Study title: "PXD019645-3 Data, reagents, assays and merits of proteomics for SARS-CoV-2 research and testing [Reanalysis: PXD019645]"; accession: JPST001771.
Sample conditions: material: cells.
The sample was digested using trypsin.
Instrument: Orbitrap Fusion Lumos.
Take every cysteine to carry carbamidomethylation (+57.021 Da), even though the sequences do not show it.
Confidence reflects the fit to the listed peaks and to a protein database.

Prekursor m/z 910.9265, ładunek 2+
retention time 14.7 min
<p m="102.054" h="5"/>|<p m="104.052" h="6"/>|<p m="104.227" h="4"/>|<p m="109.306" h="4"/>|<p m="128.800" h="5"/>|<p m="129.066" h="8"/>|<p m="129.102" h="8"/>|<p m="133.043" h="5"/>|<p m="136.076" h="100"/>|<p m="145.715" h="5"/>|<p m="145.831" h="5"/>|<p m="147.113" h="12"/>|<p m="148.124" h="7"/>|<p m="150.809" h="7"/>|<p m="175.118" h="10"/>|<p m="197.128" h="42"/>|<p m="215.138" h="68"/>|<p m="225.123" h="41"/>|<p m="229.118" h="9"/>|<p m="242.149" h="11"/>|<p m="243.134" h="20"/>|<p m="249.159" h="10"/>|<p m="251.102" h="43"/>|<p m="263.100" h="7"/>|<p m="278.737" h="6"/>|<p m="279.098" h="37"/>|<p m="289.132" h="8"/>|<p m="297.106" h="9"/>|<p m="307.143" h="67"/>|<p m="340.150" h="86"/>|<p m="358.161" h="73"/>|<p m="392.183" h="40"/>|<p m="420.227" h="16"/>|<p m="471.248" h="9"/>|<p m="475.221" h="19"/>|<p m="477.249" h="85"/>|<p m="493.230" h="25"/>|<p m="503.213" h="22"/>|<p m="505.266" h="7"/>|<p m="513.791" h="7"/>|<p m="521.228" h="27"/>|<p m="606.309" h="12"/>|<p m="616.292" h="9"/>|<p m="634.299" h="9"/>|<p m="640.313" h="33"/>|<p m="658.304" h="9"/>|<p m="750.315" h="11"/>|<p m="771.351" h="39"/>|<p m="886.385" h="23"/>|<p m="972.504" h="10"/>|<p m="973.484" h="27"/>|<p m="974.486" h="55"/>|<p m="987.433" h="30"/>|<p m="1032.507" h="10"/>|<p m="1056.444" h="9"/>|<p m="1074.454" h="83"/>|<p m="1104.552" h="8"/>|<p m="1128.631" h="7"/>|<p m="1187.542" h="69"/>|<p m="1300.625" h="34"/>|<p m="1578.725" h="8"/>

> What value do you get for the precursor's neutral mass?
1819.838 Da, found by subtracting 1.00728 from the m/z and multiplying the difference by 2.

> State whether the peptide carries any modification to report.
No modification to report.

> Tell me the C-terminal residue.
It is lysine (K).

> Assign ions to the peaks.
m/z 136.076: Y immonium
m/z 340.150: b3-H2O
m/z 477.249: y4
m/z 1074.454: y9
m/z 358.161: b3
m/z 1187.542: y10
m/z 215.138: a2
m/z 307.143: y2
m/z 251.102: int(DY-CO)
m/z 225.123: b2-H2O
m/z 392.183: int(IDY)
m/z 771.351: y6
m/z 279.098: int(DY)
m/z 1300.625: y11
m/z 640.313: y5
m/z 987.433: y8
m/z 521.228: b4
m/z 493.230: a4
m/z 886.385: y7
m/z 503.213: b4-H2O
m/z 243.134: b2
m/z 420.227: y3
m/z 147.113: y1
m/z 229.118: int(ID)
m/z 1056.444: y9-H2O
m/z 616.292: b5-H2O
m/z 1578.725: y13
m/z 289.132: y2-H2O
m/z 129.102: y1-H2O
m/z 505.266: int(IDYI)
m/z 104.052: M immonium
m/z 102.054: a1
m/z 133.043: C(cam) immonium

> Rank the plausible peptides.
EIDYILSTDMYGLCK - 99%